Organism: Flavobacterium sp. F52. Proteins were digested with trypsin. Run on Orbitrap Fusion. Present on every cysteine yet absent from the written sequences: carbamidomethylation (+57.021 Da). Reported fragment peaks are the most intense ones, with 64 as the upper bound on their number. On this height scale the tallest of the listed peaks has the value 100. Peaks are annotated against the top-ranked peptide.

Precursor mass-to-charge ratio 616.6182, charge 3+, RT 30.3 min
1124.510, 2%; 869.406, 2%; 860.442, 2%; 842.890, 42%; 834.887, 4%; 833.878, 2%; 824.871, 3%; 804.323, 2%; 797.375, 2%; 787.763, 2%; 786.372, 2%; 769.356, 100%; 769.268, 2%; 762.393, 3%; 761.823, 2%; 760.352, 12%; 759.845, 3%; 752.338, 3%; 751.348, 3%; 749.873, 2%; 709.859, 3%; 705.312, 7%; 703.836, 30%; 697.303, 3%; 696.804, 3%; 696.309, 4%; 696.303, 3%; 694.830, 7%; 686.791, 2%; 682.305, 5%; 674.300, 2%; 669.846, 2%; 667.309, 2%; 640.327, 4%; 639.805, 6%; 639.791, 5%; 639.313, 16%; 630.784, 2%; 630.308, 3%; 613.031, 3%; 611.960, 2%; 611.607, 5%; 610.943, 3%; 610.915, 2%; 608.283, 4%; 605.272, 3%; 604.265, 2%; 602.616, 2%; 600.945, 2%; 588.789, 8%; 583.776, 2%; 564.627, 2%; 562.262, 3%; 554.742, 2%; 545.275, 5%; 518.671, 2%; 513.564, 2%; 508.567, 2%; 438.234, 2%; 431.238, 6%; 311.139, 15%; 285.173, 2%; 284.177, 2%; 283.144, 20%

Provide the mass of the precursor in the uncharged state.
1846.833 Da = 3 × (m/z − 1.00728).

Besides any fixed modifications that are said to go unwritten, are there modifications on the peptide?
No, none to report.

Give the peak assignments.
431.238 (y3), 786.372 (y6), 545.275 (y8 2+), 588.789 (y9 2+), 639.313 (y10 2+), 703.836 (y11 2+), 769.356 (y12 2+), 842.890 (y13 2+), 562.262 (y13 3+), 311.139 (b2), 630.308 (y10-H2O 2+), 694.830 (y11-H2O 2+), 760.352 (y12-H2O 2+), 833.878 (y13-H2O 2+), 283.144 (a2), 610.943 (precursor-NH3 3+)

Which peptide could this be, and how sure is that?
YFMETSFRPEEFHK
How sure: 99%